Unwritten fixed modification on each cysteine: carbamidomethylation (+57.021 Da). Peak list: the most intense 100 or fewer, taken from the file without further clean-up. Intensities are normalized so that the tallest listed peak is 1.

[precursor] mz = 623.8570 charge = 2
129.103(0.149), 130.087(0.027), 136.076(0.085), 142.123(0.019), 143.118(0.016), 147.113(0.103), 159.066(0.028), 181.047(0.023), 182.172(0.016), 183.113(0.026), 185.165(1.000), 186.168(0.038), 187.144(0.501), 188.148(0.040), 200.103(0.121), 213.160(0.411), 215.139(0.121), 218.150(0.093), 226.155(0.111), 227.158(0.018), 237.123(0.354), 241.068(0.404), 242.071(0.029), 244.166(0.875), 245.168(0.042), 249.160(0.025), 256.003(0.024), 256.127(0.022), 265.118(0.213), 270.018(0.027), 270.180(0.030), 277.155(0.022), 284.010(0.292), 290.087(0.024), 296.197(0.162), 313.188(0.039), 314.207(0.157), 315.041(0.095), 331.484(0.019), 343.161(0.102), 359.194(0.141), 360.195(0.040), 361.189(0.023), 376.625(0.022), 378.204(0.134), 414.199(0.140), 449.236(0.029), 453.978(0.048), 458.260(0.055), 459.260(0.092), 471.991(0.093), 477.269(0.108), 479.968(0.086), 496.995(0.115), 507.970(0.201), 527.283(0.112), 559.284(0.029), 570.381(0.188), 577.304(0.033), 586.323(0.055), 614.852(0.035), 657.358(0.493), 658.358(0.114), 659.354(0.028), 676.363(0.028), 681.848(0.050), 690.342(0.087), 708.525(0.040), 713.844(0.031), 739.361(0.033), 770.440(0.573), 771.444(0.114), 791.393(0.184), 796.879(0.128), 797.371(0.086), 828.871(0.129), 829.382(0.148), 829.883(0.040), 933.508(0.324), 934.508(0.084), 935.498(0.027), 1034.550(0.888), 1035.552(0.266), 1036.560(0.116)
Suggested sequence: VITYLAQVDPK
Posterior probability: 99%
Modified residues: none; Chemical formula: C58H95N13O17; Monoisotopic mass: 1245.6969 Da; Explained intensity: 73%; Backbone bonds with an ion: 9 of 10; Protein's organism: Homo sapiens; Stretches of unproven order: V1-I2
Ion assignments: 185.165 a2+, 1034.550 y9+, 244.166 y2+, 770.440 y7+, 187.144 internal-IT-CO, 657.358 y6+, 213.160 b2+, 237.123 internal-TY-CO, 933.508 y8+, 1035.552 y9+ iso1, 265.118 internal-TY, 296.197 b3-H2O+, 314.207 b3+, 129.103 y1-H2O+, 359.194 y3+, 414.199 internal-AQVD, 378.204 internal-ITY, 215.139 internal-IT, 200.103 internal-AQ, 1036.560 y9+ iso2, 771.444 y7+ iso1, 658.358 y6+ iso1, 226.155 y2-H2O+, 477.269 b4+, 147.113 y1+, 343.161 internal-QVD, 459.260 b4-H2O+, 136.076 imm. Y, 934.508 y8+ iso1, 586.323 y5+, 458.260 y4+, 245.168 y2+ iso1, 188.148 internal-IT-CO iso1, 360.195 y3+ iso1, 313.188 internal-LAQ, 186.168 a2+ iso1, 614.852 precursor-H2O++, 449.236 internal-TYLA, 130.087 y1-NH3+, 249.160 internal-YL-CO, 277.155 internal-YL, 227.158 y2-H2O+ iso1

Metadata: Source organism: Homo sapiens. Precursors were fragmented using HCD.